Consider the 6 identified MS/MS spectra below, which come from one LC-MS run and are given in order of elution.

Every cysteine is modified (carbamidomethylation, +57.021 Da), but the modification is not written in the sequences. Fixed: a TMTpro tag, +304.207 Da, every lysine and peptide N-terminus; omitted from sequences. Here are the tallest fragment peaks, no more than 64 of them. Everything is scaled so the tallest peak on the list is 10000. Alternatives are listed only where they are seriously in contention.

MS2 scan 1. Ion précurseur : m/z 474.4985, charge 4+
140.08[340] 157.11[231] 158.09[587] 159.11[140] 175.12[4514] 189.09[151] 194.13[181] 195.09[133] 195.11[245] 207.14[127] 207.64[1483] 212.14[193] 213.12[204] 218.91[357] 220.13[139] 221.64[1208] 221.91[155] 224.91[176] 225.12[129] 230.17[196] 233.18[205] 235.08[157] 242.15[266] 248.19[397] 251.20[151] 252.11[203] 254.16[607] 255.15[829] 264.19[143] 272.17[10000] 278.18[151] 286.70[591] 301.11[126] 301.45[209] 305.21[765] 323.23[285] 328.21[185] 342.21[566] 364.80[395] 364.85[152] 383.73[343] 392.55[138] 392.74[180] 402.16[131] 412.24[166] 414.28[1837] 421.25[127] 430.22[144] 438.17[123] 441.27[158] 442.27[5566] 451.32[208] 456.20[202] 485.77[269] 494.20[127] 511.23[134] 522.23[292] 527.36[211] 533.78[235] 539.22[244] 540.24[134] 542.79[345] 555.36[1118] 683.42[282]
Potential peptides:
1. HLQTGENHTSVDPR | firm, 99%
Peak identities:
157.11  y1-H2O
158.09  y1-NH3
175.12  y1
189.09  int(TS)
221.64  b1^2
242.15  int(LQ)
252.11  int(NH)
254.16  y2-H2O
255.15  y2-NH3
272.17  y2
278.18  b2^2
301.11  int(GEN)
305.21  cleaved tag
342.21  b3^2
383.73  b4-H2O^2
392.74  b4^2
402.16  int(TGEN)
412.24  b5-H2O^2
414.28  a1
421.25  b5^2
438.17  int(GENH)
442.27  b1
485.77  b6^2
527.36  a2
533.78  b7-H2O^2
542.79  b7^2
555.36  b2
683.42  b3

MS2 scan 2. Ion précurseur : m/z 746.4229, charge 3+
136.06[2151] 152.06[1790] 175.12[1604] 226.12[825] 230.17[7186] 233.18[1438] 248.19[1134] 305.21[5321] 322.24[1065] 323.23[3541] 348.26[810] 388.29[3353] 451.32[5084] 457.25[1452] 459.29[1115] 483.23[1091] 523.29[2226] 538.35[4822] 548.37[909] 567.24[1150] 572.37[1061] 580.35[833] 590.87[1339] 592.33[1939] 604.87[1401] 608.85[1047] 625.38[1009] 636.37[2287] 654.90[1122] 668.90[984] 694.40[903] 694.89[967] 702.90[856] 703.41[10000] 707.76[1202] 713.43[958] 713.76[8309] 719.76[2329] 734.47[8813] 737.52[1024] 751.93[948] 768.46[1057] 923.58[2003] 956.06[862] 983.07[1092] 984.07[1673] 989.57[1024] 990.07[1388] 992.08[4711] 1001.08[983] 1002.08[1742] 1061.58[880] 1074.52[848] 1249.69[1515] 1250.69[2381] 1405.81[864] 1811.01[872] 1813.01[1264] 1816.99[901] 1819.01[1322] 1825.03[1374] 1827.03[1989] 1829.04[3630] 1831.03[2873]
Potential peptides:
1. KADREQS[Phospho]PVSK | firm, 99%
Peak identities:
305.21  cleaved tag
451.32  y1
538.35  y2
604.87  b5^2
608.85  y8-H3PO4^2
668.90  b6^2
703.41  b7-H3PO4^2
713.76  p-H3PO4^3
734.47  y4
737.52  b1
751.93  b8-H3PO4^2
923.58  b3
1405.81  b7-H3PO4

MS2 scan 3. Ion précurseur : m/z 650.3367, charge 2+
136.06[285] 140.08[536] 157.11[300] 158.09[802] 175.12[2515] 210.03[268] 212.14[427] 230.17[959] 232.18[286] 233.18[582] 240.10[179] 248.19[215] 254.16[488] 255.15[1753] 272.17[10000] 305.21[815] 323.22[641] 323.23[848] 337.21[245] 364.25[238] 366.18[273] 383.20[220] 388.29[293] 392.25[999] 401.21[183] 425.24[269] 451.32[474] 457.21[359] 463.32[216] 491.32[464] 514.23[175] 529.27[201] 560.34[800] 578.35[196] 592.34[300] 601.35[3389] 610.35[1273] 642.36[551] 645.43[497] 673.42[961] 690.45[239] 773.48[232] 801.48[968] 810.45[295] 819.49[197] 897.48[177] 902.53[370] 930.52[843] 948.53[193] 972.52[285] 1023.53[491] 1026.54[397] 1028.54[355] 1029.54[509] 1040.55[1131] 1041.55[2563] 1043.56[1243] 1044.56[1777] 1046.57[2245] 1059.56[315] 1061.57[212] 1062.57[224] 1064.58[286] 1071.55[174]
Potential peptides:
1. SVS[Phospho]LQEPR | firm, 99%
Peak identities:
157.11  y1-H2O
158.09  y1-NH3
175.12  y1
254.16  y2-H2O
255.15  y2-NH3
272.17  y2
305.21  cleaved tag
364.25  a1
383.20  y3-H2O
392.25  b1
401.21  y3
463.32  a2
491.32  b2
529.27  y4
560.34  b3-H3PO4
601.35  p-H3PO4^2
642.36  y5
673.42  b4-H3PO4
801.48  b5-H3PO4
810.45  y7-H3PO4
930.52  b6-H3PO4

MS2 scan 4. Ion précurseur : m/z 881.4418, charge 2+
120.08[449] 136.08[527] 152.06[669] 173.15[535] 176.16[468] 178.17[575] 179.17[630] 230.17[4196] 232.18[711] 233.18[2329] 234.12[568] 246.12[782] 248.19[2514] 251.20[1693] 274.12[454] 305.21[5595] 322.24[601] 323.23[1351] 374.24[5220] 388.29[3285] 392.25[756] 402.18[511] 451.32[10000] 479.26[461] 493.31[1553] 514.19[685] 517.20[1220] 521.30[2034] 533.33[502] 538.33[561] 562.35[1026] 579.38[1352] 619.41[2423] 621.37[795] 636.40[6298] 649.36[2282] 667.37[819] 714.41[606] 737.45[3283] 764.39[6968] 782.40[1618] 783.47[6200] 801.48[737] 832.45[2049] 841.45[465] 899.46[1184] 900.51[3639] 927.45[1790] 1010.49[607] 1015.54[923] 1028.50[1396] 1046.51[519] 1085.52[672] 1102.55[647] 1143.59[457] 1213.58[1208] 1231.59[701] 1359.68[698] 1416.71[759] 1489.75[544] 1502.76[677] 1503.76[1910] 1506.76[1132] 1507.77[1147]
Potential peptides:
1. S[Phospho]FQDYTGQK | firm, 99%
Peak identities:
120.08  immonium F
136.08  immonium Y
305.21  cleaved tag
451.32  y1
521.30  b2-H3PO4
562.35  y2-NH3
579.38  y2
636.40  y3
649.36  b3-H3PO4
737.45  y4
764.39  b4-H3PO4
832.45  p-H3PO4^2
900.51  y5
927.45  b5-H3PO4
1015.54  y6
1028.50  b6-H3PO4
1085.52  b7-H3PO4
1143.59  y7
1213.58  b8-H3PO4

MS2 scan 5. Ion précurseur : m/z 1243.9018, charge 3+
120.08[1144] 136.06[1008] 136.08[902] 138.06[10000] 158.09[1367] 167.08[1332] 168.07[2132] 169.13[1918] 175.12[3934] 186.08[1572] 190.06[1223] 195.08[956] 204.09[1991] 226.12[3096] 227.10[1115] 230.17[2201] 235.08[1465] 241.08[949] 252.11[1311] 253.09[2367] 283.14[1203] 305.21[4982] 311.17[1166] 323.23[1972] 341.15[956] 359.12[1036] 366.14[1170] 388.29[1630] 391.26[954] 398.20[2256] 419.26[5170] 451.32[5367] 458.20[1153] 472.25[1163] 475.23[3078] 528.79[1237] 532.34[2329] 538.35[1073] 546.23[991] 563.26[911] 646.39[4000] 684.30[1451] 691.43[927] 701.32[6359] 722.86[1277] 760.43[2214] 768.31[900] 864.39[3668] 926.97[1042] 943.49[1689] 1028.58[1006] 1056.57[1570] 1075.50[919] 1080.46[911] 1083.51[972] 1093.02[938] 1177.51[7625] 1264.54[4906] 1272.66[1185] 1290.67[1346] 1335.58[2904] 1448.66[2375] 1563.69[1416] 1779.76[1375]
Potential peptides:
1. NLNNS[Phospho]NLFSPVNHDSEDLASPSEYPENGER | good, 90%
Peak identities:
120.08  immonium F
136.08  immonium Y
158.09  y1-NH3
175.12  y1
227.10  int(PE)
252.11  int(NH)
253.09  int(HD)
305.21  cleaved tag
311.17  int(PVN)
341.15  int(PEN)
391.26  a1
398.20  int(SPVN)
419.26  b1
458.20  y4-NH3
475.23  y4
532.34  b2
563.26  int(PVNHD)
646.39  b3
684.30  y6-NH3
701.32  y6
760.43  b4
864.39  y7
926.97  b14-H3PO4^2
943.49  b6-H3PO4
1056.57  b7-H3PO4
1080.46  y9
1177.51  y10
1264.54  y11
1290.67  b9-H3PO4
1335.58  y12
1448.66  y13
1563.69  y14
1779.76  y16

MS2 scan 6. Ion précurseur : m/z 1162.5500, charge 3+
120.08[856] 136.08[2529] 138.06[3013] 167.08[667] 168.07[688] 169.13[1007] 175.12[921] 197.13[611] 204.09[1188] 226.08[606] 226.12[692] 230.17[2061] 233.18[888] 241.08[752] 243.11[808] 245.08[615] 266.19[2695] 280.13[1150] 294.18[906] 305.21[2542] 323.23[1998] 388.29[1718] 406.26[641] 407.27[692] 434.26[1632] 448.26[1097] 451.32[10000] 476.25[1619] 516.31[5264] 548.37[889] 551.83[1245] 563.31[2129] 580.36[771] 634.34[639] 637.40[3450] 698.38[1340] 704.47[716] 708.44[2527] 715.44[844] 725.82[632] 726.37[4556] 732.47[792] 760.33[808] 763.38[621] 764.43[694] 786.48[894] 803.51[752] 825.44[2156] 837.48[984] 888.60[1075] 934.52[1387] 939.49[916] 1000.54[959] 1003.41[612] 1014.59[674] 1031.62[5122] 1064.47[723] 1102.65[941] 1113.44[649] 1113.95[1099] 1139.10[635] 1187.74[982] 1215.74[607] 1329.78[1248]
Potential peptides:
1. RSLAALDALNT[Phospho]DDENDEEEYEAWK | firm, 98%
Peak identities:
136.08  immonium Y
245.08  int(DE)
305.21  cleaved tag
451.32  y1
516.31  b7^2
551.83  b8^2
637.40  y2
704.47  a4
708.44  y3
715.44  b4-NH3
732.47  b4
764.43  b12-H3PO4^2
786.48  b5-NH3
803.51  b5
837.48  y4
1000.54  y5
1014.59  b7-NH3
1031.62  b7
1102.65  b8
1187.74  a9
1215.74  b9
1329.78  b10

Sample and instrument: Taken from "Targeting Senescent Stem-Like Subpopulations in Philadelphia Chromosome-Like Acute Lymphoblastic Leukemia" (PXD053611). The sample analysed here came from Mus musculus. Conditions of this sample: run type: fraction series; material: leukemia cells from xenograft; health: CRLF2-rearranged Ph-like B-cell acute lymphoblastic leukemia; treatment: ruxolitinib in vivo; extract: TiO2 phosphopeptide enrichment; mixed channels: ruxolitinib 0, 3, 7, 28, 56 days in two xenograft models; fraction: 13. Proteolysis was carried out with trypsin. Measured on Q Exactive HF (HCD).